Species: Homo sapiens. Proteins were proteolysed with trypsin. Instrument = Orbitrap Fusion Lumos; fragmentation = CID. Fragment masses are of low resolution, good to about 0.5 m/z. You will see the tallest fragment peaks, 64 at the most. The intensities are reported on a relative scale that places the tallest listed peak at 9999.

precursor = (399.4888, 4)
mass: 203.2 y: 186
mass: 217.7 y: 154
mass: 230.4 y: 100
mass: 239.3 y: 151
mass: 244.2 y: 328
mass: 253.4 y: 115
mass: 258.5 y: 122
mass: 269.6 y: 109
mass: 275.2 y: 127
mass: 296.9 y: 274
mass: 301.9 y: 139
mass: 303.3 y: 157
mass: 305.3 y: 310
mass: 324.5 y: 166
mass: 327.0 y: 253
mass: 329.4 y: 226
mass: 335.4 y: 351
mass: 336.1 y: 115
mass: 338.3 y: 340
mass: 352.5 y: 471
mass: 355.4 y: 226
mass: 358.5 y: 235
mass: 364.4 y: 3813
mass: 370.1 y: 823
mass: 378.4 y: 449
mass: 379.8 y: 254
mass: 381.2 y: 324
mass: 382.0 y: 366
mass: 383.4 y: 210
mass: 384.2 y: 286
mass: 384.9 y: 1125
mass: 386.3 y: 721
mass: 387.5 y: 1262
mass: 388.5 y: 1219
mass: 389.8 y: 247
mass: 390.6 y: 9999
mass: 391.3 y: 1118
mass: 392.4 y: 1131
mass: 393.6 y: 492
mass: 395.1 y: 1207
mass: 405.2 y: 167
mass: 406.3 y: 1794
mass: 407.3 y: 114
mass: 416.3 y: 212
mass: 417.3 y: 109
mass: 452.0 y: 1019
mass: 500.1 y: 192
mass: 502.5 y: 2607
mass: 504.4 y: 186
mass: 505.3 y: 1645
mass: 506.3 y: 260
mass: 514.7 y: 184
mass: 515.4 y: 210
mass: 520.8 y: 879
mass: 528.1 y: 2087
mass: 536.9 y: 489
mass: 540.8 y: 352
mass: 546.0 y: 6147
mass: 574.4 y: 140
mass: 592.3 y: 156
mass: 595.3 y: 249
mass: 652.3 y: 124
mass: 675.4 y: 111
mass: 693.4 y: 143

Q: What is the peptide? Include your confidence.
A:
#1 [TMTpro]-TVSTLHHVLQR 99%

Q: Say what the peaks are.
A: 364.4 y9+++, 406.3 b1, 407.3 b1 M+1, 416.3 y3, 452.0 y7++, 502.5 y8++, 505.3 b2, 506.3 b2 M+1, 515.4 y4, 540.8 b7++, 546.0 y9++

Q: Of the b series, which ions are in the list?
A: b1, b2 and b7.

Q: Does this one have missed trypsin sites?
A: Count: 0.

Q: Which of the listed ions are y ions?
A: y3, y4, y7, y8 and y9.

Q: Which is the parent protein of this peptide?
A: Pyridoxal kinase (PDXK, O00764), residues 259 to 269.